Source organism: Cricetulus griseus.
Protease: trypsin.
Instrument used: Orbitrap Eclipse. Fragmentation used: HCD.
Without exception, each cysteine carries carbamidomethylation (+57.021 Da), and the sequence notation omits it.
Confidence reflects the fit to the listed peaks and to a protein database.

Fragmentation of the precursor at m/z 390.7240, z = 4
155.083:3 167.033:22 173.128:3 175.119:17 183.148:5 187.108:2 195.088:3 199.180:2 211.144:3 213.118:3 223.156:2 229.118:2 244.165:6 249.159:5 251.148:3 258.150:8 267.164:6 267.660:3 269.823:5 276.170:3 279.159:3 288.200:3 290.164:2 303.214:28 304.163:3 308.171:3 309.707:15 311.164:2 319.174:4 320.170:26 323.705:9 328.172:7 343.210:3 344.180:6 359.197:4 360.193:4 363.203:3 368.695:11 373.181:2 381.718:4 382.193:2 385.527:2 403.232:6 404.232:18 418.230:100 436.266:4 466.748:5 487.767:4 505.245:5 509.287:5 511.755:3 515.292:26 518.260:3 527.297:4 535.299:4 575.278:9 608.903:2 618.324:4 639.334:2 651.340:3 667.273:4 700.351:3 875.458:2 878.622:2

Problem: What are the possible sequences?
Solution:
  RRPNDPVPIPDKR (near certain)

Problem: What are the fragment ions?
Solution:
m/z 175.119: y1 +R
m/z 303.214: y2 +K
m/z 515.292: y4 +PD
m/z 258.150: y4++
m/z 639.334: b5
m/z 320.170: b5++
m/z 368.695: b6++ +P
m/z 418.230: b7++ +V
m/z 279.159: b7+++
m/z 311.164: b5-H2O++
m/z 183.148: int(PI-CO)
m/z 211.144: int(PI)
Looks chimeric with: SRVPSAGDVER (3+), giving y2 304.163, b3 343.210, y3 403.232, y4 518.260, y5 575.278